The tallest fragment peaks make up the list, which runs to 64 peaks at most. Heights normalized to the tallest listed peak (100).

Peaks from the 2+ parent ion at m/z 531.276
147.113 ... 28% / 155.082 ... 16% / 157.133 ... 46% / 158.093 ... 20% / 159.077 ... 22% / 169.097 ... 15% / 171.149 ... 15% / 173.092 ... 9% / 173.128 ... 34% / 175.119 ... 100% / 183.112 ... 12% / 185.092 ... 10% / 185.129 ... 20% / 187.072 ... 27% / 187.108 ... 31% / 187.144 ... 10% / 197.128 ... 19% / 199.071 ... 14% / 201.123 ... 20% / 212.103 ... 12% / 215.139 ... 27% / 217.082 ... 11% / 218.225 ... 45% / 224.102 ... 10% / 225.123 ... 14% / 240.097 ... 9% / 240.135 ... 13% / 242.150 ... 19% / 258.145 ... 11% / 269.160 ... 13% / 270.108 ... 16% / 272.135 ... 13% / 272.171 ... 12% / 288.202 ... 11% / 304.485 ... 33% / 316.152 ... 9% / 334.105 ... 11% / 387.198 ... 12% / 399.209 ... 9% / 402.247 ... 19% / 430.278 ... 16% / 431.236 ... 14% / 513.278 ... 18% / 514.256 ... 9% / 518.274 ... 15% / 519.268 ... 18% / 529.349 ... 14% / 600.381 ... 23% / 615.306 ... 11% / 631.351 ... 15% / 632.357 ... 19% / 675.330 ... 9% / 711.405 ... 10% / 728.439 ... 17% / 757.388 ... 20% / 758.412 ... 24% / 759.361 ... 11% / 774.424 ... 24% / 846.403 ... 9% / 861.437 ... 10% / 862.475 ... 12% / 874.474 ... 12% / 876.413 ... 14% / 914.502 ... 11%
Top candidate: M[Oxidation]GEQAVALAR
Confidence: 99%
Runners-up: -
Chemical formula: C43H76N14O15S; Calculated mass: 1060.5335 Da; Explained intensity: 20%; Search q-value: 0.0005
Peaks accounted for: 175.119 = y(1)+, 430.278 = y(4)+, 529.349 = y(5)+, 600.381 = y(6)+, 728.439 = y(7)+, 914.502 = y(9)+, 334.105 = b(3)+, 158.093 = y(1)-NH3+, 270.108 = b(3)-CH4SO+

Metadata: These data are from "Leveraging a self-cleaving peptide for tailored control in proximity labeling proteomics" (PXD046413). Biological source: Homo sapiens. Proteins were subjected to digestion with trypsin. Analysis was carried out on Q Exactive HF. Fragment m/z values are singly charged equivalents where a charge could be assigned, and as recorded otherwise.